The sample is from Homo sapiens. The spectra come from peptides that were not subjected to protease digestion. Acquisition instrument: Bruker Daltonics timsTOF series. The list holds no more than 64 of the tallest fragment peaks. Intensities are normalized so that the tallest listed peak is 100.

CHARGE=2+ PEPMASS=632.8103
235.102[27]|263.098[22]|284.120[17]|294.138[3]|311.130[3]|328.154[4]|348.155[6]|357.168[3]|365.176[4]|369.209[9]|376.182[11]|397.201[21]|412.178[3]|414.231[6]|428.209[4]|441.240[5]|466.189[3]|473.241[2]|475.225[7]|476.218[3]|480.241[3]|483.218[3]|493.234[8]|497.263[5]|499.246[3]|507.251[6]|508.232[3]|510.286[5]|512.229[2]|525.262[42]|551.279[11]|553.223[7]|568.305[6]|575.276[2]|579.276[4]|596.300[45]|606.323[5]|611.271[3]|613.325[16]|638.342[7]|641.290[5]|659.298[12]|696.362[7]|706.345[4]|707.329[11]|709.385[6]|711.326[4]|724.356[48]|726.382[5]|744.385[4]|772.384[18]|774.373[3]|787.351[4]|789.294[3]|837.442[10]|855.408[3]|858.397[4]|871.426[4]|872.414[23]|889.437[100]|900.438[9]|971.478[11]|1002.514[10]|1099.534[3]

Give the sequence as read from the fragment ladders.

The precursor's neutral mass is 1263.606 Da, given m/z 632.8103 and charge 2+.

y ions, from the C-terminus, starting at water plus a proton (19.018):
y2 294.138: +275.120 = perhaps F + Q, or K + M(+15.99) (order unknown)
y3 365.176: +71.038 = A
y4 493.234: +128.058 = Q
y5 606.323: +113.089 = L/I
y ion 889.437: +283.114 = perhaps P + W (order unknown)
y ion 1002.514: +113.077 = L/I
Beyond the last y ion, up to the whole peptide (MH+): 262.10 = perhaps D + F, or M + M (order unknown)

b series, read from the N-terminus, starting from a proton (1.007):
b2 263.098: +262.091 = perhaps D + F, or M + M (order unknown)
b3 376.182: +113.084 = L/I
b4 473.241: +97.059 = P
b6 659.298: +186.057 = perhaps A + D, or E + G (order unknown)
b7 772.384: +113.086 = L/I
b8 900.438: +128.054 = Q
b9 971.478: +71.040 = A
b10 1099.534: +128.056 = Q
Gap between the last b ion and the whole peptide (MH+, less water): 147.07 = F

Result: <gap 262.091>LP<gap 186.057>LQAQF, incomplete where a mass is shown. L is written for L/I.

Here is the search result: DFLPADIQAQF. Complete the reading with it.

DF accounts for the 262.091 gap (calc. 262.095).
AD accounts for the 186.057 gap (calc. 186.064).
Total: 1263.614 Da calculated, 1263.606 Da from the precursor.

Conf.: 0.99
Annotation: 294.138 is y2, 365.176 is y3, 493.234 is y4, 606.323 is y5, 889.437 is y8, 1002.514 is y9, 263.098 is b2, 376.182 is b3, 473.241 is b4, 659.298 is b6, 772.384 is b7, 900.438 is b8, 971.478 is b9, 1099.534 is b10, 348.155 is y3-NH3, 475.225 is y4-H2O, 476.218 is y4-NH3, 774.373 is y7-H2O, 871.426 is y8-H2O, 872.414 is y8-NH3, 641.290 is b6-H2O, 235.102 is a2, 744.385 is a7, 284.120 is internal-PAD, 328.154 is internal-QAQ, 357.168 is internal-DIQ, 397.201 is internal-LPAD, 428.209 is internal-ADIQ, 441.240 is internal-IQAQ, 525.262 is internal-PADIQ, 596.300 is internal-PADIQA